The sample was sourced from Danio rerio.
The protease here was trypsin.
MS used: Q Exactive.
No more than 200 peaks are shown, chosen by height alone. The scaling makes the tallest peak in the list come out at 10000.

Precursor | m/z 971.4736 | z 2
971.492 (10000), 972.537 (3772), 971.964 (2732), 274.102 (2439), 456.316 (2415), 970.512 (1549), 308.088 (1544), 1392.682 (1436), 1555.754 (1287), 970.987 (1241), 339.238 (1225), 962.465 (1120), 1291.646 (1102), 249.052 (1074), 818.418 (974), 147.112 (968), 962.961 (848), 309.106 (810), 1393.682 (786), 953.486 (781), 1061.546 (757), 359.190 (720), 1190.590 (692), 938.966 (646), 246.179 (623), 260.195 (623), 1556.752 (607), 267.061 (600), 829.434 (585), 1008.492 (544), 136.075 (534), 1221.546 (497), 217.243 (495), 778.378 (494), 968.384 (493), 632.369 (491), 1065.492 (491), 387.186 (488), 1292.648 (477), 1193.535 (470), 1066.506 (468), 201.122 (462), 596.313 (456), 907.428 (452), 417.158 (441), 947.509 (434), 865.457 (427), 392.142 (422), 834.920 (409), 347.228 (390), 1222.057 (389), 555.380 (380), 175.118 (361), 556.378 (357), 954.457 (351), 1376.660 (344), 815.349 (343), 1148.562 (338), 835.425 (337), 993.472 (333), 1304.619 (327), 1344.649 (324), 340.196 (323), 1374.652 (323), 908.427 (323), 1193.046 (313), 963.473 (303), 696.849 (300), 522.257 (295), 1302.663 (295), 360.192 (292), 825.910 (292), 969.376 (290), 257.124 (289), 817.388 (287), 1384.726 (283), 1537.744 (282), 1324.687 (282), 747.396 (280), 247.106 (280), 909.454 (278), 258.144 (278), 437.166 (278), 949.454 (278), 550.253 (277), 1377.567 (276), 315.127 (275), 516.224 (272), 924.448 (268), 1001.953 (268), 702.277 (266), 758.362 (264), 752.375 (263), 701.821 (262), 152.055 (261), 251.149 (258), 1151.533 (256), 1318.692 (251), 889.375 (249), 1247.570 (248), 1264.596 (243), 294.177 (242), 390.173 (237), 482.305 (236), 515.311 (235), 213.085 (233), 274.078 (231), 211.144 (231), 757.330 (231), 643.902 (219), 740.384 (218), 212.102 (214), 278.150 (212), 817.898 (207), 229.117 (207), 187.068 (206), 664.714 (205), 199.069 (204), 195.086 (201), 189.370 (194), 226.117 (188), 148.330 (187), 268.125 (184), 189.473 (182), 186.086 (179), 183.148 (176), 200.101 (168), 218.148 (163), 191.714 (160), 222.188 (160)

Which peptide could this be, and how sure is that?
TGDIYTTENSIDRESLK [99%]

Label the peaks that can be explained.
ion	m/z
immonium Y	136.075
y1	147.112
y2	260.195
b3	274.102
y3	347.228
a4	359.190
a4 13C	360.192
b4	387.186
a5	522.257
b5	550.253
y5	632.369
y12(2+)	696.849
y6	747.396
y13(2+)	778.378
y14-H2O(2+)	825.910
y14(2+)	834.920
y14(2+) 13C	835.425
y8	947.509
prec-H2O(2+)	962.465
prec-H2O(2+) 13C	962.961
y9	1061.546
y10	1190.590
y11	1291.646
y11 13C	1292.648
y12	1392.682
y12 13C	1393.682
y13-H2O	1537.744
y13	1555.754
y13 13C	1556.752

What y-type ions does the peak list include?
y1, y2, y3, y5, y6, y8, y9, y10, y11, y12, y13 and y14.